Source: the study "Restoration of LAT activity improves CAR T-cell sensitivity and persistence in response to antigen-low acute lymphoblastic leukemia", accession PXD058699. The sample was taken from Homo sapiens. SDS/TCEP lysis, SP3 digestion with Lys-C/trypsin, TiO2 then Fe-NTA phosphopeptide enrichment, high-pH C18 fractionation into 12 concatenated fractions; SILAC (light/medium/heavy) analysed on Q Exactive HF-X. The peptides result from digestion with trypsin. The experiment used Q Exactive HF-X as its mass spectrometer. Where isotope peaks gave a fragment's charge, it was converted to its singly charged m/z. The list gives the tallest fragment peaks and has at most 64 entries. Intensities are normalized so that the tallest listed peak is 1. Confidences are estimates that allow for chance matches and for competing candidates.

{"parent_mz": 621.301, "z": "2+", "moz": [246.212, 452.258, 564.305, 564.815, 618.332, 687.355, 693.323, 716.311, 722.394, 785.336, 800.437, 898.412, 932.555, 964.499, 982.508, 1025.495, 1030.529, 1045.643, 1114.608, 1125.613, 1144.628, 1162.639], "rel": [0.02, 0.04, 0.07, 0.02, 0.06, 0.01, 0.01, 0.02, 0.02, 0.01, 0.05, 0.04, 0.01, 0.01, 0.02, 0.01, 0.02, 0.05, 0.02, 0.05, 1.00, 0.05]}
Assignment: LK(+4)LS(ph)PS(ph)PSSR(+6) (prob. 85%)
PTMs: a SILAC label on K2, phosphorylation on S4, phosphorylation on S6 and a heavy SILAC label on R10
Theoretical neutral mass: 1240.5863 Da
Bonds covered: 3 of 9
Neutral mass: 1240.587 Da
Peaks accounted for: y4 = 452.26, y6 = 716.31, b2 = 246.21, y6-H3PO4 = 618.33, y7-H3PO4 = 785.34, y8-H3PO4 = 898.41, y9-H3PO4 = 1030.53